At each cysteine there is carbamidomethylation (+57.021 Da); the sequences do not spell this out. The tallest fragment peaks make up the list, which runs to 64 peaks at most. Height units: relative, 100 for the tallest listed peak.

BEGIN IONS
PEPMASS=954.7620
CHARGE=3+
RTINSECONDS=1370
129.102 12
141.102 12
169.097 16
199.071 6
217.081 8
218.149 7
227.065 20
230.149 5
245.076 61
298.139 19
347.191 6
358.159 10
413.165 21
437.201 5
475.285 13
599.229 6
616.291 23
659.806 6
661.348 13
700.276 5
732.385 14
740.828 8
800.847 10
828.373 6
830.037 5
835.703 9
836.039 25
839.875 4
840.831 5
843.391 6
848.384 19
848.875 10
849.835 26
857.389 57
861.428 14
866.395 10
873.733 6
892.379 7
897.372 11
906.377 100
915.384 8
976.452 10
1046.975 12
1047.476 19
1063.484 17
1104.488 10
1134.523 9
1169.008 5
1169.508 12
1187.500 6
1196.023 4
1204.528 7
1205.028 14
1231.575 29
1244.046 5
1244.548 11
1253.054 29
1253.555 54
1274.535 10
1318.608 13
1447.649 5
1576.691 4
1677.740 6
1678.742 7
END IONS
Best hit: EDLPAEN[Deamidated]GETKTEESPASDEAGEKEAK
Chance of being right: 99%
Error: +2.4 ppm; Organism: Homo sapiens; Measured neutral mass: 2861.264 Da; Stretches of unproven order: E1-D2, G8-K11, G22-E23, A26-K27
Fragment assignments:
m/z 245.076: b2
m/z 1253.555: y24²⁺ M+1
m/z 1231.575: y12
m/z 1253.054: y24²⁺
m/z 836.039: y24³⁺ M+1
m/z 616.291: y12²⁺
m/z 413.165: internal PAEN[Deamidated]
m/z 227.065: b2-H2O
m/z 1047.476: y20²⁺ M+1
m/z 298.139: internal PAE
m/z 1063.484: y10
m/z 169.097: internal PA
m/z 732.385: y7
m/z 861.428: y8
m/z 1205.028: y23²⁺ M+1
m/z 475.285: y4
m/z 1318.608: y13
m/z 661.348: y6
m/z 1169.508: y22²⁺ M+1
m/z 141.102: internal PA-CO
m/z 1046.975: y20²⁺
m/z 129.102: y1-H2O
m/z 1244.548: y24-NH3²⁺
m/z 976.452: y9
m/z 1104.488: y21²⁺
m/z 358.159: b3
m/z 1134.523: y11
m/z 835.703: y24³⁺
m/z 217.081: a2
m/z 1204.528: y23²⁺
m/z 1678.742: y16 M+1
m/z 218.149: y2
m/z 599.229: internal PAEN[Deamidated]GE
m/z 1677.740: y16
m/z 347.191: y3
m/z 659.806: y13²⁺
m/z 1169.008: y22²⁺
m/z 1447.649: y14
m/z 437.201: b4-H2O
m/z 1244.046: y24-H2O²⁺
m/z 230.149: internal TK
m/z 1196.023: y23-NH3²⁺
m/z 1576.691: y15

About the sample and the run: The analysed material came from Homo sapiens. The proteins underwent trypsin digestion. Ions fragmented via HCD.